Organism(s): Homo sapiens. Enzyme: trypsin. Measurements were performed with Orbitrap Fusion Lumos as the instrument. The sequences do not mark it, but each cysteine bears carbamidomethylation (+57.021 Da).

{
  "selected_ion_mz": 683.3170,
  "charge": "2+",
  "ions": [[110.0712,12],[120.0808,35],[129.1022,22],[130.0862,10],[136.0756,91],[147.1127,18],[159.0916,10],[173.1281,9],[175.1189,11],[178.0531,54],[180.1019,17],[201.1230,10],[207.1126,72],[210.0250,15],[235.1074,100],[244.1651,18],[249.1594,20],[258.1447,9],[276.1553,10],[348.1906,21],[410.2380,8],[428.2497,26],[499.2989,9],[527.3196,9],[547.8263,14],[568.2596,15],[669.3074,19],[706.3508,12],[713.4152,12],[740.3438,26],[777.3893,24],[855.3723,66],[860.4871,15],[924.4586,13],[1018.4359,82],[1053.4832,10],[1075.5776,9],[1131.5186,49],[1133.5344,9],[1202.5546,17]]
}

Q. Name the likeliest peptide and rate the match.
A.
* YALYDATYET[Formyl]K, very likely

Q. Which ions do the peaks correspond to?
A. b2 (235.1074), Imm-Y (136.0756), y8 (1018.4359), a2 (207.1126), y7 (855.3723), y9 (1131.5186), y6 (740.3438), y1-H2O (129.1022), b3 (348.1906), y5 (669.3074), y1 (147.1127), y10 (1202.5546), y4 (568.2596), y2 (276.1553), y1-NH3 (130.0862), y2-H2O (258.1447)

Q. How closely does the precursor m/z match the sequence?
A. Theoretical m/z = 683.3141, thus error = +4.3 ppm.

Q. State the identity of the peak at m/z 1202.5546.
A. Peak m/z 1202.5546 -> y10: the last 10 residues (ALYDATYETK), charge 1+.

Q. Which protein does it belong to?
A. Cofilin-1 (CFL1, P23528), residues 82 to 92 (not unique: other genes encoding it, 1).